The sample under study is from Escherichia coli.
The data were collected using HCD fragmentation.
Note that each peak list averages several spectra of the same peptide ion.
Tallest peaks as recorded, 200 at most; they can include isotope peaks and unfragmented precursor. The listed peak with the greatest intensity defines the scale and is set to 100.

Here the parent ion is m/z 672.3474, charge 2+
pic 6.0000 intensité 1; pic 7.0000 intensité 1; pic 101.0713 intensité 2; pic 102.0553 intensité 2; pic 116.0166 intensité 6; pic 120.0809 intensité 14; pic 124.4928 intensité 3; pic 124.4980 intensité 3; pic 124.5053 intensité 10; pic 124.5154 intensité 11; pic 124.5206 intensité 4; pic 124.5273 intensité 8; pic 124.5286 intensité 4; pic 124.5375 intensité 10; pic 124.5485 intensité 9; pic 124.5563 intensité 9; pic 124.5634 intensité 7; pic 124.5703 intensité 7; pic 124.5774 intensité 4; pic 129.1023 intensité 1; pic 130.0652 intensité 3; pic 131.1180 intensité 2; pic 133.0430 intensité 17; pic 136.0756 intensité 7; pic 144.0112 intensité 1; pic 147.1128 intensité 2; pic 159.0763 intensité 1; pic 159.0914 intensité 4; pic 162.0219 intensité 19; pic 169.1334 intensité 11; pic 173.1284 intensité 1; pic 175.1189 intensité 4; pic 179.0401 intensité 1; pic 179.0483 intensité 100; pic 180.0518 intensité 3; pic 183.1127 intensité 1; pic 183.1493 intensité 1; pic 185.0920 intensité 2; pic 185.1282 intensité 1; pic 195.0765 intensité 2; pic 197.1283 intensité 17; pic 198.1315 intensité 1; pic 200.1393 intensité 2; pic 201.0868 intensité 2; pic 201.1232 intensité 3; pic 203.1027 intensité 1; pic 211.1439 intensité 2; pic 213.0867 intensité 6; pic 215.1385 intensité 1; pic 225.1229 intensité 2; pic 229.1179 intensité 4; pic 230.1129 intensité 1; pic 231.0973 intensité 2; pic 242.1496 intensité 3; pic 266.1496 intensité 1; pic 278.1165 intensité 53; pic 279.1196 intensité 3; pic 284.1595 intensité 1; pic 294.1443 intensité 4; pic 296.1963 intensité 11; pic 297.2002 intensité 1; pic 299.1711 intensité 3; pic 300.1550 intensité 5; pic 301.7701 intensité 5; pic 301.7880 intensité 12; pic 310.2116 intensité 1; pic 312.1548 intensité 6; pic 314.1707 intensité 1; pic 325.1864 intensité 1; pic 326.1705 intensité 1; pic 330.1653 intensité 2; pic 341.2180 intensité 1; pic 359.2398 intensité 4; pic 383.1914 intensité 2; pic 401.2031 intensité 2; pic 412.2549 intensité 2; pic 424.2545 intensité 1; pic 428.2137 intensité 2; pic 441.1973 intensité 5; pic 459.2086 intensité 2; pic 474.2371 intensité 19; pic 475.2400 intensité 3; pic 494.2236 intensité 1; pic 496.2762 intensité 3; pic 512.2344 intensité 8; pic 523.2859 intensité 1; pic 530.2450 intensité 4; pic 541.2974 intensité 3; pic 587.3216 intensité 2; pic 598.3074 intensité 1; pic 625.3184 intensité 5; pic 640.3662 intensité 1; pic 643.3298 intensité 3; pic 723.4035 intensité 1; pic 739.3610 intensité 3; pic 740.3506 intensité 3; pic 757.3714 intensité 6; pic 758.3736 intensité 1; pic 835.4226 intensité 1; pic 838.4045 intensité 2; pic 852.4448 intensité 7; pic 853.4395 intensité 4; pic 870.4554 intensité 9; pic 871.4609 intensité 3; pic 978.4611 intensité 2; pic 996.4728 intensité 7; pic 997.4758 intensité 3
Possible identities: {"ETVEALNLPVVC[Carbamidomethyl]": "99%"}
Mods: carbamidomethylation on C12
Theoretical neutral mass: 1342.6803 Da
Matched intensity: 62%
Source protein: Acetolactate synthase isozyme 3 large subunit (ilvI, P00893)
Location: 228-239
Marked peaks: a1 = 102.0553 | imm. C(cam) = 133.0430 | PV-CO internal = 169.1334 | TV-CO internal = 173.1284 | y1 = 179.0483 | y1 isotope = 180.0518 | TV-H2O internal = 183.1127 | LP-CO internal = 183.1493 | AL internal = 185.1282 | PV internal = 197.1283 | PV internal isotope = 198.1315 | EA internal = 201.0868 | TV internal = 201.1232 | a2 = 203.1027 | LP internal = 211.1439 | b2-H2O = 213.0867 | VE internal = 229.1179 | b2 = 231.0973 | y2 = 278.1165 | y2 isotope = 279.1196 | PVV internal = 296.1963 | PVV internal isotope = 297.2002 | ALN internal = 299.1711 | VEA internal = 300.1550 | LPV internal = 310.2116 | b3-H2O = 312.1548 | EAL internal = 314.1707 | NLP internal = 325.1864 | b3 = 330.1653 | LNL internal = 341.2180 | TVEA internal = 401.2031 | ALNL internal = 412.2549 | NLPV internal = 424.2545 | EALN internal = 428.2137 | b4-H2O = 441.1973 | b4 = 459.2086 | y4 = 474.2371 | y4 isotope = 475.2400 | b5-H2O = 512.2344 | b5 = 530.2450 | y5 = 587.3216 | b6-H2O = 625.3184 | b6 = 643.3298 | b7-H2O = 739.3610 | b7-NH3 = 740.3506 | b7 = 757.3714 | b7 isotope = 758.3736 | b8-H2O = 852.4448 | b8-H2O isotope = 853.4395 | b8 = 870.4554 | b8 isotope = 871.4609